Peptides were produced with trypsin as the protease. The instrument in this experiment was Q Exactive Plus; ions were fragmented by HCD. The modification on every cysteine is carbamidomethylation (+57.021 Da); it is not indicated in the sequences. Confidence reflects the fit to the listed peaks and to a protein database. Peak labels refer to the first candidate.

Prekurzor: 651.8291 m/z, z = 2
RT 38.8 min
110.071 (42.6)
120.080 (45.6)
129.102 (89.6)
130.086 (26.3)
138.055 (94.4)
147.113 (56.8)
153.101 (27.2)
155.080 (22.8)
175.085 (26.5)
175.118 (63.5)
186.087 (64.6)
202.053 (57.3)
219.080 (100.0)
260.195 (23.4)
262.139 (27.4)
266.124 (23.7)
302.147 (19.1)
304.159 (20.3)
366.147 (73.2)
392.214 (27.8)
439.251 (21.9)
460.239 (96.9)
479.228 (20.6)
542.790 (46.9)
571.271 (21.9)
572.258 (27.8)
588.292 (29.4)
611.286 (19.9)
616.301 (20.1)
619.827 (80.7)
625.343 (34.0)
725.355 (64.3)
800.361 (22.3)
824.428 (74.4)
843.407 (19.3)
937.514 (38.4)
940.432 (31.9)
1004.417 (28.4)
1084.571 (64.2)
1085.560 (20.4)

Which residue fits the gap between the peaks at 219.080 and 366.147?
The residue mass of phenylalanine (F) is 147.068, which matches the gap of 147.067.

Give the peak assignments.
  147.113 y1 +K
  262.139 y2 +D
  460.239 y4 +PT
  588.292 y5 +Q
  725.355 y6 +H
  824.428 y7 +V
  937.514 y8 +I
  1084.571 y9 +F
  542.790 y9²⁺
  616.301 y10²⁺ +M(ox)
  219.080 b2 +AM(ox)
  366.147 b3 +F
  479.228 b4 +I
  843.407 b7 +VHQ
  129.102 y1-H2O
  130.086 y1-NH3
  571.271 y5-NH3
  155.080 b2-CH4SO
  302.147 b3-CH4SO
  619.827 p-CH4SO²⁺
  266.124 int(HQ)
  110.071 imm H
  120.080 imm F

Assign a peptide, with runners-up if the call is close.
AM(ox)FIVHQPTDK
ID confidence: very strong, 99%

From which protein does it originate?
Ribulose bisphosphate carboxylase small subunit, chloroplastic (RBCS, A0A176WD83), residues 172 to 182.

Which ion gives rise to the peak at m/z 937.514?
The annotation at m/z 937.514 is y8, which stands for the last 8 residues (IVHQPTDK), charge 1+.

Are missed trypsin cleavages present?
No missed sites.